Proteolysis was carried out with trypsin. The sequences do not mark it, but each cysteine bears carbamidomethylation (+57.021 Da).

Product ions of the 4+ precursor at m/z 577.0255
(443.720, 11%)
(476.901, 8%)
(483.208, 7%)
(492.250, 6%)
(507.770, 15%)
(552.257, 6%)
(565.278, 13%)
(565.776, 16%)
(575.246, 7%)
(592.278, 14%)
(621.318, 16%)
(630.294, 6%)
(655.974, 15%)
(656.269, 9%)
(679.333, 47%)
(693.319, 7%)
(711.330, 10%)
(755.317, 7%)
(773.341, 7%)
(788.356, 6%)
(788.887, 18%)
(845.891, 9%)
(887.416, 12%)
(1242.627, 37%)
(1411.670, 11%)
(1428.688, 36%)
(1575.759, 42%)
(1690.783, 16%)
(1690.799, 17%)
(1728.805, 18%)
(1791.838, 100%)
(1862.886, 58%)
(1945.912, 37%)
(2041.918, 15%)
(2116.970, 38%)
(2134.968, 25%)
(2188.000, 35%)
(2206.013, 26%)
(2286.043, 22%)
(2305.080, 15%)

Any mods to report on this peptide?
Yes, it bears deamidation on N11.

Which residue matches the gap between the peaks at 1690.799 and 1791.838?
With a residue mass of 101.048, threonine (T) matches the gap of 101.039.

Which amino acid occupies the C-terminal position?
R (arginine).

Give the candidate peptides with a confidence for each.
VAGNTATDFAN(+0.98)IDKAPEERER
Confidence in the match: 98%

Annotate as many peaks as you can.
1791.838	y15
1862.886	y16
679.333	y11^2
1575.759	y13
2116.970	y19-H2O
1945.912	y17-H2O
1242.627	y10
1428.688	y12
2188.000	y20-H2O
2206.013	y20
2134.968	y19
1690.799	y14
565.776	y9^2 isotope
507.770	y8^2
2305.080	precursor
565.278	y9^2
887.416	y15-H2O^2
443.720	y7^2
1411.670	y12-NH3
845.891	y14^2
476.901	y12^3
693.319	y18^3
552.257	y20^4